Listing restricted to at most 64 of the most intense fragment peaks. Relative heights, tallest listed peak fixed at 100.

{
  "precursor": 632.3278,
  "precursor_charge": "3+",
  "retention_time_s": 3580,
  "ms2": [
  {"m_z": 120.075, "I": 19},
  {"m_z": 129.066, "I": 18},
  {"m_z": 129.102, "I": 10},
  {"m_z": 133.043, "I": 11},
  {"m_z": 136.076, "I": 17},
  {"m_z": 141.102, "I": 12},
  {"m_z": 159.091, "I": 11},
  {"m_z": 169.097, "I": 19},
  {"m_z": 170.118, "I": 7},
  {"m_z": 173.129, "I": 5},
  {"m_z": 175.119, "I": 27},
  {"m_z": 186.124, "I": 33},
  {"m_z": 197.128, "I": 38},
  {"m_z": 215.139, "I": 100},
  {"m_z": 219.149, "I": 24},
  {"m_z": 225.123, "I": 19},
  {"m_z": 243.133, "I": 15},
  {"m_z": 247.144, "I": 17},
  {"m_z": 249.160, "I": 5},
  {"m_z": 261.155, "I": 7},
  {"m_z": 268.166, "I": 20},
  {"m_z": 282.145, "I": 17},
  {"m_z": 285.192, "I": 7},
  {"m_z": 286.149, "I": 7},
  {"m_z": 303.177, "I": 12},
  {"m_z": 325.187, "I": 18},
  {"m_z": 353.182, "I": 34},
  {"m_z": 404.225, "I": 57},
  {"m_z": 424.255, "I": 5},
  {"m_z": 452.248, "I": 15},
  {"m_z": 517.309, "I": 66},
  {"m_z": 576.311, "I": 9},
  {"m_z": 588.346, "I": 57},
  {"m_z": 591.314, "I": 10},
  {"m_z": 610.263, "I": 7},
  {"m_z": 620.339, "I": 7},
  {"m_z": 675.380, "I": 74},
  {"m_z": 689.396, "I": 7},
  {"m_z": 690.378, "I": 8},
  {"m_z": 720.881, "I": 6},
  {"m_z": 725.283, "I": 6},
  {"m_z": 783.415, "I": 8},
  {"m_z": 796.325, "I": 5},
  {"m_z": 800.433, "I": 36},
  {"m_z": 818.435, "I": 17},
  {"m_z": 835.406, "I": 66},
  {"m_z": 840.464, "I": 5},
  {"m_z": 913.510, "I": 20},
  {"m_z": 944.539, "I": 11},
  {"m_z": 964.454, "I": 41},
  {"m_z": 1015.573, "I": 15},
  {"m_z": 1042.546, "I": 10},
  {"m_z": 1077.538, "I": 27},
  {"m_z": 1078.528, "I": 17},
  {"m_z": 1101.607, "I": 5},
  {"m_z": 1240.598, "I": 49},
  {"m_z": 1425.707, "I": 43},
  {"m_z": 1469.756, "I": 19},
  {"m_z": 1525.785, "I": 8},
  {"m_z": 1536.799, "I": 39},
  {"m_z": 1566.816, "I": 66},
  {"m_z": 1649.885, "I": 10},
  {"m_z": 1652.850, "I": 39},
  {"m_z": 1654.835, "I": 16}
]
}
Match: EIGAVK(cam)YLEC(cam)SALTQR, strong
Formula: C81H135N23O27S
Theoretical neutral mass: 1893.9618 Da
Error: -0.1 ppm
Cleavages seen: 12 of 15
Precursor neutral mass: 1893.962 Da
Stretches of unproven order: E1-I2, G3-V5
Peak assignments:
- 175.119: y1+ +R
- 303.177: y2+ +Q
- 404.225: y3+ +T
- 517.309: y4+ +L
- 588.346: y5+ +A
- 675.380: y6+ +S
- 835.406: y7+ +C(cam)
- 964.454: y8+ +E
- 1077.538: y9+ +L
- 1240.598: y10+ +Y
- 1425.707: y11+ +K(cam)
- 1652.850: y14+ +GAV
- 243.133: b2+ +EI
- 818.435: b7+
- 286.149: y2-NH3+
- 225.123: b2-H2O+
- 282.145: b3-H2O+
- 353.182: b4-H2O+
- 452.248: b5-H2O+
- 800.433: b7-H2O+
- 913.510: b8-H2O+
- 1042.546: b9-H2O+
- 215.139: a2+
- 129.066: int. GA
- 285.192: int. VK(cam)
- 591.314: int. K(cam)YLE
- 133.043: imm. C(cam)
- 136.076: imm. Y

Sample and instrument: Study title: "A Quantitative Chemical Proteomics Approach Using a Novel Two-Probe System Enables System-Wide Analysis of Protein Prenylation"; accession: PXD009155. Species in the dataset: Homo sapiens and Mus musculus. The digest was prepared with trypsin. Acquisition was done on Q Exactive.